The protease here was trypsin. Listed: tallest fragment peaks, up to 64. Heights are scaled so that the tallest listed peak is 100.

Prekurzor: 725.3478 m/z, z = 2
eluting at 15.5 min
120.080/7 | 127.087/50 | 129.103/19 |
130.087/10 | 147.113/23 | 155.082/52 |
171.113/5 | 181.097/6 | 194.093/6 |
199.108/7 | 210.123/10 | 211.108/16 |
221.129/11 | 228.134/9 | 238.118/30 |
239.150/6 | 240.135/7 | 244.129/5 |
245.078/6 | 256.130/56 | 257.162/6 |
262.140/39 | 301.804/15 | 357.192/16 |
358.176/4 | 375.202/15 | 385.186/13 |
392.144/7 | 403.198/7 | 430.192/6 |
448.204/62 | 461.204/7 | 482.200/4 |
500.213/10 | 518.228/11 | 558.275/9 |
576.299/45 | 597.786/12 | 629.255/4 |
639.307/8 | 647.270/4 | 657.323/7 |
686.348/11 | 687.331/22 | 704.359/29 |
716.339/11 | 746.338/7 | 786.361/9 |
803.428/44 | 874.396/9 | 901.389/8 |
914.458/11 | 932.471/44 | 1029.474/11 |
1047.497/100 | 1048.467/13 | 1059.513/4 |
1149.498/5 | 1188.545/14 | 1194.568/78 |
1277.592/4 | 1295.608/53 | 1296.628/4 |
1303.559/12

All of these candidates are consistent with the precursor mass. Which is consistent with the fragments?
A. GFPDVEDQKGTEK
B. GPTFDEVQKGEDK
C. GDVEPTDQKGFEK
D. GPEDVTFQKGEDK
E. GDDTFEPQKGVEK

Result: B, GPTFDEVQKGEDK. In terms of matched b and y ions, the counts are 2 for A, 20 for B, 2 for C, 12 for D and 2 for E.

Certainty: secure
Peak assignments: [(147.113, "y1"), (262.140, "y2"), (448.204, "y4"), (576.299, "y5"), (704.359, "y6"), (803.428, "y7"), (932.471, "y8"), (1047.497, "y9"), (1194.568, "y10"), (597.786, "y10^2"), (1295.608, "y11"), (155.082, "b2"), (256.130, "b3"), (403.198, "b4"), (518.228, "b5"), (647.270, "b6"), (746.338, "b7"), (874.396, "b8"), (1059.513, "b10"), (1188.545, "b11"), (129.103, "y1-18"), (130.087, "y1-17"), (244.129, "y2-18"), (430.192, "y4-18"), (686.348, "y6-18"), (687.331, "y6-17"), (914.458, "y8-18"), (1277.592, "y11-18"), (639.307, "y11-18^2"), (238.118, "b3-18"), (385.186, "b4-18"), (500.213, "b5-18"), (629.255, "b6-18"), (127.087, "a2"), (228.134, "a3"), (375.202, "a4"), (716.339, "parent-18^2"), (171.113, "internal PT-28"), (181.097, "internal PT-18"), (199.108, "internal PT"), (245.078, "internal DE"), (257.162, "internal QK"), (392.144, "internal FDE"), (461.204, "internal PTFD"), (120.080, "imm. F")]